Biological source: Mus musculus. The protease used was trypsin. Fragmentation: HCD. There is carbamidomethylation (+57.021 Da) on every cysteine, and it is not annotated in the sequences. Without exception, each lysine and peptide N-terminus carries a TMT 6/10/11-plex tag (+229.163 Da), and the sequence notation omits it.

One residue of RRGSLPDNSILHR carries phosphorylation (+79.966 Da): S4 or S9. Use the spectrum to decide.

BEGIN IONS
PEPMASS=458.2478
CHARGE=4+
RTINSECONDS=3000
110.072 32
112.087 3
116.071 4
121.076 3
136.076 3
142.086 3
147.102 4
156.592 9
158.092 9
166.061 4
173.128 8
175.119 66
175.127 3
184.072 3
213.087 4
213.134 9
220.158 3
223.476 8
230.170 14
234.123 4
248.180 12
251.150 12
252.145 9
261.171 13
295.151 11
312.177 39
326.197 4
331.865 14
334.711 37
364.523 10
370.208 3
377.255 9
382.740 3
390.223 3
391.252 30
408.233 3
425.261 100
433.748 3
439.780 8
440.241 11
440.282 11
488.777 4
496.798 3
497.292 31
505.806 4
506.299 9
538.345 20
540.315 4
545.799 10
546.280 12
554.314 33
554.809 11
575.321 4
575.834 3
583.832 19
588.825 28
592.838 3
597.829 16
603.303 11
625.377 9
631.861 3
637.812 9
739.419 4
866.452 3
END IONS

The peptide is RRGS(+79.97)LPDNSILHR; the site is S4. With the modification on S4 there is a fit to b5(2+) at 440.241, b7(2+) at 546.280 and b8(2+) at 603.303; with it on S9 there is not.

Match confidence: very strong, 99%
Marked peaks:
y1: 175.12
y2: 312.18
y2(2+): 156.59
y3: 425.26
y3(2+): 213.13
y4: 538.35
y5: 625.38
y6: 739.42
b5(2+): 440.24
b7(2+): 546.28
b7(3+): 364.52
b8(2+): 603.30
y1-NH3: 158.09
y2-NH3: 295.15
y3-NH3: 408.23
b4-H3PO4(2+): 334.71
b5-H3PO4(2+): 391.25
b6-H3PO4(2+): 439.78
b7-H3PO4(2+): 497.29
b8-H3PO4(2+): 554.31
b9-H3PO4(2+): 597.83
b9-H2O(2+): 637.81
parent-H3PO4(4+): 433.75
PD internal: 213.09
LH internal: 251.15
imm. H: 110.07
imm. R-NH3: 112.09
whole tag: 230.17